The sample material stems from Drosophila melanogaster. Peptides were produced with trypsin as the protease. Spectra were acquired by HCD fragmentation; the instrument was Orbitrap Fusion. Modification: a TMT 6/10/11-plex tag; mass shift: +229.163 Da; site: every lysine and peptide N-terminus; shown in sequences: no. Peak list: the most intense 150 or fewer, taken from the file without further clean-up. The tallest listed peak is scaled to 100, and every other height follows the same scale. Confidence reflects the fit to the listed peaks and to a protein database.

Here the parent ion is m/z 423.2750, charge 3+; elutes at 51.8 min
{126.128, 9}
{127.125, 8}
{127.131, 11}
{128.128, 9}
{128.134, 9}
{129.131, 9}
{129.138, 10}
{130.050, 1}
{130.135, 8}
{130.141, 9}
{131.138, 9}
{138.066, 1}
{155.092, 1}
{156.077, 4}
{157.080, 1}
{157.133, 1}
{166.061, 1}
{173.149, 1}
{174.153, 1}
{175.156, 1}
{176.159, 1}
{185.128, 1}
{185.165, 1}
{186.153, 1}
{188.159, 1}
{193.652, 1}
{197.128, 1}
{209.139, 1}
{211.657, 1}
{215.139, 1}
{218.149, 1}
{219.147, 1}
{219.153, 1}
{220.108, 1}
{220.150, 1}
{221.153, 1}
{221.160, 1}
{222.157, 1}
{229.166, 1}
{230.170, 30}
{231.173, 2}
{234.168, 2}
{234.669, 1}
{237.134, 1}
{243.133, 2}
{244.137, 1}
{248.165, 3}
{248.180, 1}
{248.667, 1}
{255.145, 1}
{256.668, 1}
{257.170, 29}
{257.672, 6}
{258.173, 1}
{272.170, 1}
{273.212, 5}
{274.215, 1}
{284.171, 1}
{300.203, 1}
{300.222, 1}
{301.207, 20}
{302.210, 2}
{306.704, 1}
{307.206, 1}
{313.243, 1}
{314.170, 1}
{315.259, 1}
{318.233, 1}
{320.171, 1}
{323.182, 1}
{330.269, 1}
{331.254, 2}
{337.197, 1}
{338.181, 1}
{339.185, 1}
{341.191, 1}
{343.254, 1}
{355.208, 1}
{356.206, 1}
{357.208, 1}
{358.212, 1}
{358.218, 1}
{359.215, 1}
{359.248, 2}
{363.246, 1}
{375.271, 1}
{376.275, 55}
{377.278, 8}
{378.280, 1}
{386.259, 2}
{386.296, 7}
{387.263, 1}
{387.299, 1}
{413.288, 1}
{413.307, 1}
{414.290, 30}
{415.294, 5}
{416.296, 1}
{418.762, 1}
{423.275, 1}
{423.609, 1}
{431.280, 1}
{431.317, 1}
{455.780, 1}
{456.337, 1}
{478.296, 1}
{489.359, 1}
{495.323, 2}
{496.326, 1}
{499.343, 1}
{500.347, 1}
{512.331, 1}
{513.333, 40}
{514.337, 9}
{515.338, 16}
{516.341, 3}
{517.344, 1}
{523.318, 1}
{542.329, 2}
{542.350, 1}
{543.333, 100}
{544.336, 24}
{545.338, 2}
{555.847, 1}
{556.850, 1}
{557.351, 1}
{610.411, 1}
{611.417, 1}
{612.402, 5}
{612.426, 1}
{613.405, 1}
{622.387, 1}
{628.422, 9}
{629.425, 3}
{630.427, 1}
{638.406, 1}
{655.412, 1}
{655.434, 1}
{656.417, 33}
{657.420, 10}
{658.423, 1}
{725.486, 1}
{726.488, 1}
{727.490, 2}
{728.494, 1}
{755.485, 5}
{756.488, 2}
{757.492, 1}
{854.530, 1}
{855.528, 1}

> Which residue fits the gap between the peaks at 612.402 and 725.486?
Observed difference: 113.084. Matching residue: leucine or isoleucine (L/I). Residue mass: 113.084.

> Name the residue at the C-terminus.
K (lysine).

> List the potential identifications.
  AIELVHK (99%)

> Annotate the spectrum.
y1 = 376.275 | y2 = 513.333 | y2²⁺ = 257.170 | y3 = 612.402 | y3²⁺ = 306.704 | y4 = 725.486 | y4²⁺ = 363.246 | y5 = 854.530 | b1 = 301.207 | b2 = 414.290 | b3 = 543.333 | b4 = 656.417 | b5 = 755.485 | y1-NH3 = 359.248 | y2-H2O = 495.323 | y5-H2O²⁺ = 418.762 | b4-H2O = 638.406 | a1 = 273.212 | a2 = 386.296 | a3 = 515.338 | a4 = 628.422 | a5 = 727.490 | precursor³⁺ = 423.275 | int. VH-CO = 209.139 | int. IE-CO = 215.139 | int. VH = 237.134 | int. IE = 243.133 | intact tag = 230.170 | tag reporter = 126.128 | tag reporter = 127.125 | tag reporter = 127.131 | tag reporter = 128.128 | tag reporter = 128.134 | tag reporter = 129.131 | tag reporter = 129.138 | tag reporter = 130.135 | tag reporter = 130.141 | tag reporter = 131.138 | intact tag isotope = 231.173 | int. IE isotope = 244.137 | y2²⁺ isotope = 257.672 | y2²⁺ 2nd isotope = 258.173 | a1 isotope = 274.215 | b1 isotope = 302.210 | y3²⁺ isotope = 307.206 | y1 isotope = 377.278 | y1 2nd isotope = 378.280 | a2 isotope = 387.299 | b2 isotope = 415.294 | b2 2nd isotope = 416.296 | precursor³⁺ isotope = 423.609 | y2-H2O isotope = 496.326 | y2 isotope = 514.337 | a3 isotope = 516.341 | a3 2nd isotope = 517.344 | b3 isotope = 544.336 | b3 2nd isotope = 545.338 | y3 isotope = 613.405 | a4 isotope = 629.425 | a4 2nd isotope = 630.427 | b4 isotope = 657.420 | b4 2nd isotope = 658.423 | y4 isotope = 726.488 | a5 isotope = 728.494 | b5 isotope = 756.488 | b5 2nd isotope = 757.492 | y5 isotope = 855.528

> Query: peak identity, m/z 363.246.
m/z 363.246 is assigned as y4²⁺, that is, the last 4 residues (LVHK), charge 2+.

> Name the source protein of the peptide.
AT02348p (UQCR-C2, Q9VV75), residues 164 to 170.